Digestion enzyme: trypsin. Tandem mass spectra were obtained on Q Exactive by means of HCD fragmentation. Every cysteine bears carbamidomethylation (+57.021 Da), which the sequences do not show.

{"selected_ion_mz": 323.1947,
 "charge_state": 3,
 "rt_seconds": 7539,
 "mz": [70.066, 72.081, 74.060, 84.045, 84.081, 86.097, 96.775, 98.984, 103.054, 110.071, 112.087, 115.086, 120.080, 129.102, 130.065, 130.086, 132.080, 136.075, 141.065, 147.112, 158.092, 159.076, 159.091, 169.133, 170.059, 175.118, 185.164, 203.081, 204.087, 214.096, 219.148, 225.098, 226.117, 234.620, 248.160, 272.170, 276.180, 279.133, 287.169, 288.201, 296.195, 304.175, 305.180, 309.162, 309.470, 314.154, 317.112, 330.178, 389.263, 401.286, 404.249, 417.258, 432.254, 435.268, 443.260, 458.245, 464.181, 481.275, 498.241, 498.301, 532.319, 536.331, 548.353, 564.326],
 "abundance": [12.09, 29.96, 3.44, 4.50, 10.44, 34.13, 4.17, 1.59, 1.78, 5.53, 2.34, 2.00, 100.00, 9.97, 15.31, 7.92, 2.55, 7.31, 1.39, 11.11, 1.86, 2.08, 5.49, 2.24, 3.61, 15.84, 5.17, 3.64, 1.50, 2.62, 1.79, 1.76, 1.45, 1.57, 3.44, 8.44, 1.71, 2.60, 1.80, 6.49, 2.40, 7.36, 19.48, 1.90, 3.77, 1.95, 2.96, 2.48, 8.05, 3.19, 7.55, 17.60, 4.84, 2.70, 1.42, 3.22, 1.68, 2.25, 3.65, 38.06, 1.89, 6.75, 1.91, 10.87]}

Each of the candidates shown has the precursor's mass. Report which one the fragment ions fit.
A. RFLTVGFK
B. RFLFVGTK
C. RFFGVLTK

B - RFLFVGTK. Matching the b and y ions to the spectrum gives 4 for A, 8 for B and 4 for C.

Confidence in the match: very strong
Peaks accounted for: 72.08 [imm(V)], 74.06 [y1(2+)], 84.08 [imm(K-NH3)], 86.10 [imm(L/I)], 112.09 [imm(R-NH3)], 120.08 [imm(F)], 129.10 [y1-H2O], 130.09 [y1-NH3], 141.07 [internal GT-H2O], 147.11 [y1], 159.08 [internal GT], 248.16 [y2], 276.18 [a2], 287.17 [y3-H2O], 304.18 [b2], 305.18 [y3], 389.26 [a3], 404.25 [y4], 417.26 [b3], 536.33 [a4], 564.33 [b4]